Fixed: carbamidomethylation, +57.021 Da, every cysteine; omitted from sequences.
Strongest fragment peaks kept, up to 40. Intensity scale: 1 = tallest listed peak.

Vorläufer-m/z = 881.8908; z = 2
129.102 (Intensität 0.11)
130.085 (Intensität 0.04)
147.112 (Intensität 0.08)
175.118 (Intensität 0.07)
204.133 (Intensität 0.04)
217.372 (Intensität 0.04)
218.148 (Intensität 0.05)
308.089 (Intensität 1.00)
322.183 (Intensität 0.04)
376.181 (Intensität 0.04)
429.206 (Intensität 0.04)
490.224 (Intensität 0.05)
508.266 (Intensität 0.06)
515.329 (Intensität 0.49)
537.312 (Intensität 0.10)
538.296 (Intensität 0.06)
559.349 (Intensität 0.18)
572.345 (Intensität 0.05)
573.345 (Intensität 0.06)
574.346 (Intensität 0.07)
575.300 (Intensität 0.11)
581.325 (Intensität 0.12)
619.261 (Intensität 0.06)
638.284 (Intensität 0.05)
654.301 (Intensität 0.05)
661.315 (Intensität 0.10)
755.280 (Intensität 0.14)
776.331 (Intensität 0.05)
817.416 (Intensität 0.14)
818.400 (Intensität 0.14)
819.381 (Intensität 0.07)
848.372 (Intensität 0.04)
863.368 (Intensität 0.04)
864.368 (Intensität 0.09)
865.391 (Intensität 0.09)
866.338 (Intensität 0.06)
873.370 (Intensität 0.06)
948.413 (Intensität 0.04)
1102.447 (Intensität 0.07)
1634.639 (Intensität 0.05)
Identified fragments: 147.112 [y1 +K], 218.148 [y2 +A], 661.315 [y6], 776.331 [y7 +D], 948.413 [y9 +TA], 1634.639 [y17], 429.206 [b5], 1102.447 [b12], 129.102 [y1-H2O], 130.085 [y1-NH3], 873.370 [precursor-NH3++]
ID: KAGGDGEEATADGEEQAK
Confidence: 90%
Modified residues: none
Elemental formula: C69H111N21O33
Calculated monoisotopic mass: 1761.7653 Da
Backbone bonds with an ion: 7 of 17
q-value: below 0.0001
Source protein: Heterochromatin protein 1-binding protein 3 (hp1bp3, A0A8M1NV21)
Protein positions: 53-70
Organism: Danio rerio

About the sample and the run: Sample origin: Danio rerio. Conditions of this sample: material: whole brain homogenate. The protease used was trypsin. Recorded on Q Exactive.